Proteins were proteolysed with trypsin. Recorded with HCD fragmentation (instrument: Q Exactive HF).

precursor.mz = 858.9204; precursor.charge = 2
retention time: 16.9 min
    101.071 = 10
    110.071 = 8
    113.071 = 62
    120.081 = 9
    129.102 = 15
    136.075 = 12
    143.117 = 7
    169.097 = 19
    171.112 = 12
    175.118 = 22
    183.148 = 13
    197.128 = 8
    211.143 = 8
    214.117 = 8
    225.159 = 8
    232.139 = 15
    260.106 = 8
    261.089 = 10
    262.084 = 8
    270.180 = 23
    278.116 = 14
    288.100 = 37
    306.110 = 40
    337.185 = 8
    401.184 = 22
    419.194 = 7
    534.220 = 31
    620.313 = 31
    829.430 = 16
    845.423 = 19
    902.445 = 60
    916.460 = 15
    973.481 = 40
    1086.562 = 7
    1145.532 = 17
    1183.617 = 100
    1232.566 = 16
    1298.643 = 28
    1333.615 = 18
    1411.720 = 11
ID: [Carbamidomethyl]-M[Oxidation]TIDPLAGPQPYQGR
Est. probability: 70%
Precursor neutral mass: 1715.826 Da
Annotation:
| m/z | ion |
|---|---|
| 175.118 | y_1 +R |
| 232.139 | y_2 +G |
| 620.313 | y_5 +PYQ |
| 845.423 | y_7 +PQ |
| 902.445 | y_8 +G |
| 973.481 | y_9 +A |
| 1086.562 | y_10 +L |
| 1183.617 | y_11 +P |
| 1298.643 | y_12 +D |
| 1411.720 | y_13 +I |
| 306.110 | b_2 +[Carbamidomethyl]-M[Oxidation]T |
| 419.194 | b_3 +I |
| 534.220 | b_4 +D |
| 288.100 | b_2-H2O |
| 401.184 | b_3-H2O |
| 278.116 | a_2 |
| 183.148 | int(PL-CO) |
| 211.143 | int(PL) |
| 101.071 | imm Q |
| 136.075 | imm Y |